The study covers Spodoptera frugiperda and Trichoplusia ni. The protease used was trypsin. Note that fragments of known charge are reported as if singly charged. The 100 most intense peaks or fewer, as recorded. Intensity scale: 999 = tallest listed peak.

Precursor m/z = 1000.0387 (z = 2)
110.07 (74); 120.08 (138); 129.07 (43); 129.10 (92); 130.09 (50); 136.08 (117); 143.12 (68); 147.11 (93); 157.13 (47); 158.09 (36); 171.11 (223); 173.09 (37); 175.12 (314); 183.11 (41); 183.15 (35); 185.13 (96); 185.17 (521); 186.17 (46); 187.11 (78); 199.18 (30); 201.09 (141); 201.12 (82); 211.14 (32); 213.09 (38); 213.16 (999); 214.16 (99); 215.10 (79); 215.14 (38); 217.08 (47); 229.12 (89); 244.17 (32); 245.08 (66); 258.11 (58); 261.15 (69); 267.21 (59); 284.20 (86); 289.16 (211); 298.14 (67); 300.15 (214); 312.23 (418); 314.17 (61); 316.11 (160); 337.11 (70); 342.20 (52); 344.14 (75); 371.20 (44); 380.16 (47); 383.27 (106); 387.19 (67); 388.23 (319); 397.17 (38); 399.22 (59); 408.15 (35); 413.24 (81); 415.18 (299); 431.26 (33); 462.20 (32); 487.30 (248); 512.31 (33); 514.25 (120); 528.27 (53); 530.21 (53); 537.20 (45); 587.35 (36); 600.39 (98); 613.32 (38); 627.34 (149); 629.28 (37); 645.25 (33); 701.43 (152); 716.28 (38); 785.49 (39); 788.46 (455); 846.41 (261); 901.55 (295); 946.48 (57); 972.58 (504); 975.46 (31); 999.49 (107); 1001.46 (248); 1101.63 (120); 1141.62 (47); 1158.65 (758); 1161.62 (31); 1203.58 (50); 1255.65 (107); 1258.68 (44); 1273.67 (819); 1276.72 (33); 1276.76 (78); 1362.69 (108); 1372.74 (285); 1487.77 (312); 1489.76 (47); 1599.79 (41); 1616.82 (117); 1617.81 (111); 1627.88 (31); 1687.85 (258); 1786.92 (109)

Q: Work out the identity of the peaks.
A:
y1	175.12
y2	289.16
y3	388.23
y4	487.30
y5	600.39
y6	701.43
y7	788.46
y8	901.55
y9	972.58
y10	1101.63
y11	1158.65
y12	1273.67
y13	1372.74
y14	1487.77
y15	1616.82
y16	1687.85
y17	1786.92
b2	213.16
b3	312.23
b4	383.27
b5	512.31
b6	627.34
y1-17	158.09
y3-17	371.20
y11-17	1141.62
y12-18	1255.65
y15-17	1599.79
a2	185.17
int(VA-28)	143.12
int(AL-28)	157.13
int(VA)	171.11
int(AE-28)	173.09
int(LS-18)	183.11
int(AL)	185.13
int(DV-28)	187.11
int(AE)	201.09
int(LS)	201.12
int(DV)	215.10
int(TL)	215.14
int(ED-28)	217.08
int(ED)	245.08
int(GEA)	258.11
int(IVA)	284.20
int(VAE)	300.15
int(EAL)	314.17
int(AED)	316.11
int(EDV)	344.14
int(IVAE)	413.24
int(VAED)	415.18
a2+i	186.17
b2+i	214.16
y15+i	1617.81

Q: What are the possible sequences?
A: VIVAEDVDGEALSTLVVNR
ID confidence: very strong, 99%
Close rivals: -

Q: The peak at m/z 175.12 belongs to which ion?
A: The ion y1 gives the peak at m/z 175.12; it corresponds to the last residue (R), charge 1+.

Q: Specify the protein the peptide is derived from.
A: Heat shock protein 60 (Hsp60, A0A2H1WYZ7, Spodoptera frugiperda), residues 270 to 288 (not unique: other genes encoding it, 2).

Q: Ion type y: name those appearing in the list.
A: y1, y2, y3, y4, y5, y6, y7, y8, y9, y10, y11, y12, y13, y14, y15, y16 and y17.